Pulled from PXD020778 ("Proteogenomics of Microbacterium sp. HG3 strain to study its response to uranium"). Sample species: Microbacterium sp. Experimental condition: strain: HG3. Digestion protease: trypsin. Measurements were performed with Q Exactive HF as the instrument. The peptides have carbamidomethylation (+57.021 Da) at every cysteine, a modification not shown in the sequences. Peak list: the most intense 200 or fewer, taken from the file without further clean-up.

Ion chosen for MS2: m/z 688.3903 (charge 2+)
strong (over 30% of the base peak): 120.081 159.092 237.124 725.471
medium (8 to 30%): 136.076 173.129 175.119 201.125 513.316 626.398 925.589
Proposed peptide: TYWSIVLPQLR
ID confidence: high
Molecular formula: C66H102N16O16; Mass error: +0.1 ppm; Observed mass: 1374.766 Da; Order taken from the database: T1-W3, S4-I5, P8-L10
Matched peaks:
- 175.119: y1 +R
- 513.316: y4 +PQL
- 626.398: y5 +L
- 725.471: y6 +V
- 925.589: y8 +SI
- 237.124: a2
- 173.129: internal-SI-CO
- 201.125: internal-SI
- 136.076: imm(Y)
- 159.092: imm(W)